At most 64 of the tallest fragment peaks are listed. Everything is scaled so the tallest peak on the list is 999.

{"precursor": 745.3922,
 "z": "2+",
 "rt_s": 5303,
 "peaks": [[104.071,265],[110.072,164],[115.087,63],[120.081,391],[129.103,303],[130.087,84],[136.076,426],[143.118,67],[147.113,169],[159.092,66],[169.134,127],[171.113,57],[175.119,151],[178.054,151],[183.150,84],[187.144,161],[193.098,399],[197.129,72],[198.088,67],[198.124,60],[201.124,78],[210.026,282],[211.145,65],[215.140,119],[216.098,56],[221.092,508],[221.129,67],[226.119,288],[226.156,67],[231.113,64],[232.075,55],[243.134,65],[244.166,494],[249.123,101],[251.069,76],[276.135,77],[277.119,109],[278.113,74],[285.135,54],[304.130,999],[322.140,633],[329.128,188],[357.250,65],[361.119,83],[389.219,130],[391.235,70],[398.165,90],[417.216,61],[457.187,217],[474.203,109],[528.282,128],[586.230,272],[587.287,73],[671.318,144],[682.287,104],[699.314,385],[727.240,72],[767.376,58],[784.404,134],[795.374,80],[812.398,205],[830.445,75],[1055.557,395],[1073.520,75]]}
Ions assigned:
147.113	y1
244.166	y2
357.250	y3
830.445	y7
1055.557	y9
528.282	y9++
221.092	b2
322.140	b3
129.103	y1-H2O
130.087	y1-NH3
226.156	y2-H2O
304.130	b3-H2O
417.216	b4-H2O
193.098	a2
183.150	internal IP-CO
187.144	internal TI-CO
197.129	internal TI-H2O
198.124	internal PQ-CO
211.145	internal IP
215.140	internal TI
226.119	internal PQ
232.075	internal QC
243.134	internal EL
329.128	internal PQC
361.119	internal CQE
457.187	internal PQCQ
474.203	internal CQEL
586.230	internal PQCQE
699.314	internal PQCQEL
136.076	immonium Y
Matches:
#1 GYTIPQCQELLPK: very high
Modified residues: none | Chemical formula: C67H108N16O20S | Mass error: +3.5 ppm | Share of listed intensity explained: 65% | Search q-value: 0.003 | Measured neutral mass: 1488.770 Da

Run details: Proteolytic enzyme: trypsin. Spectra were recorded on Q Exactive using HCD fragmentation.